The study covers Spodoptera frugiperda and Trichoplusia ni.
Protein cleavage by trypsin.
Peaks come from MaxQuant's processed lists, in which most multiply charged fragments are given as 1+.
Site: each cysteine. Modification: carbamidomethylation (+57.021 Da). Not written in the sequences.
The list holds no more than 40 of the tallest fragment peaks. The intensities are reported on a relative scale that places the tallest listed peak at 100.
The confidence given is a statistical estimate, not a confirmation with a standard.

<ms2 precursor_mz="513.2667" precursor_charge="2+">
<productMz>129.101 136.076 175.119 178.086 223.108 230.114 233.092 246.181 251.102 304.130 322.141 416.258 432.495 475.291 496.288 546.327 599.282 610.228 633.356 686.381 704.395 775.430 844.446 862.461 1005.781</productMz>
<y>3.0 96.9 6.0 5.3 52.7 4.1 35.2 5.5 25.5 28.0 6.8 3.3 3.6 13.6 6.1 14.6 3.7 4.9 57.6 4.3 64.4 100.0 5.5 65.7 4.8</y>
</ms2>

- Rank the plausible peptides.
  YSAASATQVK
Confidence: 99%

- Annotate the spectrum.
  m/z 775.430: y8
m/z 136.076: Imm-Y
m/z 862.461: y9
m/z 704.395: y7
m/z 633.356: y6
m/z 223.108: a2
m/z 233.092: b2-H2O
m/z 304.130: b3-H2O
m/z 251.102: b2
m/z 546.327: y5
m/z 475.291: y4
m/z 322.141: b3
m/z 844.446: y9-H2O
m/z 246.181: y2
m/z 686.381: y7-H2O
m/z 230.114: int(TQ)
m/z 129.101: y1-H2O